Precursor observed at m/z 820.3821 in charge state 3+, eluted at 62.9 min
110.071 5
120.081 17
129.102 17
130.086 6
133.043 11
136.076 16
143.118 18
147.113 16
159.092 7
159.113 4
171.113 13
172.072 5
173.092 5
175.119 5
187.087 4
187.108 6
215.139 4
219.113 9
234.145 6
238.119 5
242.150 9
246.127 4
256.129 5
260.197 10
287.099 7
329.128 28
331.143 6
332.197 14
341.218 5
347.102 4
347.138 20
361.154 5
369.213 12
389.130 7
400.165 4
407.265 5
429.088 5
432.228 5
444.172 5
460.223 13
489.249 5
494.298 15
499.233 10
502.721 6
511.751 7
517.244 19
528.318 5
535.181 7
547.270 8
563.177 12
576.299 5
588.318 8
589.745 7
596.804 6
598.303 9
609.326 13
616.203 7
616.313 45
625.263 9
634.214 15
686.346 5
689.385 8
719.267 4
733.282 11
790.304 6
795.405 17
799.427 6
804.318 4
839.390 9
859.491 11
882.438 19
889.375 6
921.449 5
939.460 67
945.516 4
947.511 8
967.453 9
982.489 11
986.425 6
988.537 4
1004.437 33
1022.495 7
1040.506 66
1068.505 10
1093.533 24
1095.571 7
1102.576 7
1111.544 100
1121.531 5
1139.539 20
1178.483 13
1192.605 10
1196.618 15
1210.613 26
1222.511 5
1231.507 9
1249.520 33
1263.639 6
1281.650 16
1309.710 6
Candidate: [+43.0058]-VSC[+57.0215]LGVTDDGMAVATGSWDSFLK - 0.99
Mods: carbamylation on the N-terminus and carbamidomethylation on C3
Intensity explained: 51%
Neutral mass: 2458.124 Da
Peak annotations:
immonium F	120.081
y1-H2O	129.102
y1-NH3	130.086
immonium C(cam)	133.043
internal LG-CO	143.118
y1	147.113
immonium W	159.092
internal LG	171.113
internal AT	173.092
internal AVA	242.150
y2	260.197
internal C[+57.0215]LG	331.143
internal SC[+57.0215]L	361.154
internal TDDG	389.130
y3	407.265
y4	494.298
y9-H2O^2+	511.751
y10-H2O^2+	547.270
y11-H2O^2+	596.804
y5	609.326
y6	795.405
y7	882.438
y8-H2O	921.449
y8	939.460
y9-H2O	1022.495
y9	1040.506
y10-H2O	1093.533
y10	1111.544
b11	1178.483
y11-H2O	1192.605
y11	1210.613
b12-H2O	1231.507
b12	1249.520
y12-H2O	1263.639
y12	1281.650

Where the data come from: The sample was sourced from Homo sapiens. The sample: clinical group: histologically normal; time: fetal; material: testis; extract: SDS-PAGE gel protein fractionation; method: gel fractionation, LTQ Orbitrap Velos; fraction: 16. The peptides result from digestion with trypsin. Fragmentation used: HCD.